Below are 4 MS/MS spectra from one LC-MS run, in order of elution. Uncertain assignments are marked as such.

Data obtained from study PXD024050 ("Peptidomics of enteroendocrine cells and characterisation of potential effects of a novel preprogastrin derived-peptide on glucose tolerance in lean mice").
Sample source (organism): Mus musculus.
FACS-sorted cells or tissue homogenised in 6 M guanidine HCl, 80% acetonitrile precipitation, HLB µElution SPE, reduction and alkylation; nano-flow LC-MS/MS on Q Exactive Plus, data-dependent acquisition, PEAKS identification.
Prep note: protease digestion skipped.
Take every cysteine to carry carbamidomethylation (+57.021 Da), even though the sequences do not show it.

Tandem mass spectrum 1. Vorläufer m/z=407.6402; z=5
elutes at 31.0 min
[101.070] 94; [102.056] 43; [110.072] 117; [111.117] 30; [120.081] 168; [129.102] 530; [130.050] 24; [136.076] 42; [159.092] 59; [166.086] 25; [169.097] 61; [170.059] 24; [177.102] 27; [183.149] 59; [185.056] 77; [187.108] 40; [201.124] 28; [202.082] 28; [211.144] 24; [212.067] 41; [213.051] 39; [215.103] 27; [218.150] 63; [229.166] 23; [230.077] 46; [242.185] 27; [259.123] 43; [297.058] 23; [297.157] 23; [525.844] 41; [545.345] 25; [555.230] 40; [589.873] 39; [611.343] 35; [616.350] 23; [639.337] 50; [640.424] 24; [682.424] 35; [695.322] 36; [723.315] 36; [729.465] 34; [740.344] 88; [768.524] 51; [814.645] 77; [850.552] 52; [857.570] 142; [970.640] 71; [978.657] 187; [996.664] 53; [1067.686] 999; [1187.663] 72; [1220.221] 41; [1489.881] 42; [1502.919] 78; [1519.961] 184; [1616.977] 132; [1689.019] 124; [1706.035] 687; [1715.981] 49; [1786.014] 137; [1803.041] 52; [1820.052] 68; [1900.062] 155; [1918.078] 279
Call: VDNWRPAQPLKNRKIKA - almost certain
Formula: C91H152N30O23; Theoretical neutral mass: 2033.1647 Da; Precursor error: -0.0 ppm; Organism: Mus musculus
Annotation:
[101.070] 94 = immonium Q; [102.056] 43 = ?; [110.072] 117 = ?; [111.117] 30 = ?; [120.081] 168 = ?; [129.102] 530 = ?; [130.050] 24 = ?; [136.076] 42 = ?; [159.092] 59 = immonium W; [166.086] 25 = ?; [169.097] 61 = int(PA); [170.059] 24 = ?; [177.102] 27 = ?; [183.149] 59 = int(PL-CO); [185.056] 77 = ?; [187.108] 40 = a2; [201.124] 28 = y2-NH3; [202.082] 28 = int(DN-CO); [211.144] 24 = int(PL); [212.067] 41 = ?; [213.051] 39 = ?; [215.103] 27 = b2; [218.150] 63 = y2; [229.166] 23 = ?; [230.077] 46 = int(DN); [242.185] 27 = int(LK); [259.123] 43 = ?; [297.058] 23 = ?; [297.157] 23 = int(PAQ); [525.844] 41 = y9-NH3 2+; [545.345] 25 = ?; [555.230] 40 = ?; [589.873] 39 = y10-NH3 2+; [611.343] 35 = ?; [616.350] 23 = ?; [639.337] 50 = ?; [640.424] 24 = ?; [682.424] 35 = y12 2+; [695.322] 36 = ?; [723.315] 36 = ?; [729.465] 34 = y6; [740.344] 88 = ?; [768.524] 51 = ?; [814.645] 77 = ?; [850.552] 52 = ?; [857.570] 142 = y7; [970.640] 71 = y8; [978.657] 187 = ?; [996.664] 53 = ?; [1067.686] 999 = y9; [1187.663] 72 = ?; [1220.221] 41 = ?; [1489.881] 42 = ?; [1502.919] 78 = y13-NH3; [1519.961] 184 = y13; [1616.977] 132 = ?; [1689.019] 124 = y14-NH3; [1706.035] 687 = y14; [1715.981] 49 = ?; [1786.014] 137 = ?; [1803.041] 52 = y15-NH3; [1820.052] 68 = y15; [1900.062] 155 = ?; [1918.078] 279 = y16-NH3

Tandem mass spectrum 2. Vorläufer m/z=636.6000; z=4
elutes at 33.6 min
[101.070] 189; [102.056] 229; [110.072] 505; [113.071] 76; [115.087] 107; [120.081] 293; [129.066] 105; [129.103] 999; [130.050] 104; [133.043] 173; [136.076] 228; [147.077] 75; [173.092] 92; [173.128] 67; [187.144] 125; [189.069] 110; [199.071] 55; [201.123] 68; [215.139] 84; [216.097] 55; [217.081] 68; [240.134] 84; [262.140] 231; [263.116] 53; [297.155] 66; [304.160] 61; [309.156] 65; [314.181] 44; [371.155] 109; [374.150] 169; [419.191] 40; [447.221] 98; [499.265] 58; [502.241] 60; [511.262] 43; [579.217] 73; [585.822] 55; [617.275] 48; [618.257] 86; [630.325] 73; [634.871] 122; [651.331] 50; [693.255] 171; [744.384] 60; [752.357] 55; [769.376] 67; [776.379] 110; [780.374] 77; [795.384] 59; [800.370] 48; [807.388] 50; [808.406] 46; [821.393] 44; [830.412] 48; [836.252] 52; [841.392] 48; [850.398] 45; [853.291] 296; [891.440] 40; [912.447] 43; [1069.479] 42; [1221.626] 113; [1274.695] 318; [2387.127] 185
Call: unknown

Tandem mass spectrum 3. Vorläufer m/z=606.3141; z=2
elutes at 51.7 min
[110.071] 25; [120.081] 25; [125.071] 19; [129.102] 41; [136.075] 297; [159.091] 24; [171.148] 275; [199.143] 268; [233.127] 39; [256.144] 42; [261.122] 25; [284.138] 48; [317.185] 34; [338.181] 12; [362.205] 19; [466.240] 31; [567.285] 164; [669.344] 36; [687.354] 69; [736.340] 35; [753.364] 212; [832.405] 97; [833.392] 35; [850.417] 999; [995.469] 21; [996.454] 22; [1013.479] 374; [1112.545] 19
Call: VVYPWTQRY - almost certain
Formula: C59H82N14O14; Theoretical neutral mass: 1210.6135 Da; Precursor error: +0.1 ppm
Annotation:
[110.071] 25 = ?; [120.081] 25 = ?; [125.071] 19 = ?; [129.102] 41 = ?; [136.075] 297 = immonium Y; [159.091] 24 = immonium W; [171.148] 275 = a2; [199.143] 268 = b2; [233.127] 39 = int(YP-CO); [256.144] 42 = int(PW-CO); [261.122] 25 = int(YP); [284.138] 48 = int(PW); [317.185] 34 = ?; [338.181] 12 = y2; [362.205] 19 = b3; [466.240] 31 = y3; [567.285] 164 = y4; [669.344] 36 = int(PWTQR); [687.354] 69 = ?; [736.340] 35 = y5-NH3; [753.364] 212 = y5; [832.405] 97 = y6-H2O; [833.392] 35 = y6-NH3; [850.417] 999 = y6; [995.469] 21 = y7-H2O; [996.454] 22 = y7-NH3; [1013.479] 374 = y7; [1112.545] 19 = y8

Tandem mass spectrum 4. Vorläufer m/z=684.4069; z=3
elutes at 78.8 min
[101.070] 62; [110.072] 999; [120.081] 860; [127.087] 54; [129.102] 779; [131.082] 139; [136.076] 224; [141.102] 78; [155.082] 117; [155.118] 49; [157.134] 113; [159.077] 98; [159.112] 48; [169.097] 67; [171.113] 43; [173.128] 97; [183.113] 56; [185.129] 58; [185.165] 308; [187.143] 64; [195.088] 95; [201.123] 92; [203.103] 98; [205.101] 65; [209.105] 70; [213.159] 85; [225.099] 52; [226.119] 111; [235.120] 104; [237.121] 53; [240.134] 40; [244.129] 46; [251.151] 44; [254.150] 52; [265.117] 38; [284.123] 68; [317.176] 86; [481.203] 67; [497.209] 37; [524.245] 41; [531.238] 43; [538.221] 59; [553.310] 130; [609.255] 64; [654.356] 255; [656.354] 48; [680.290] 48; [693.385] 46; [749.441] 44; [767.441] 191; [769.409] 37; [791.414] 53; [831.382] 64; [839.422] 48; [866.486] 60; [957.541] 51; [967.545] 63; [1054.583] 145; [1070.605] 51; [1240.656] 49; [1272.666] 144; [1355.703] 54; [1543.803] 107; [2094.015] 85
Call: unidentified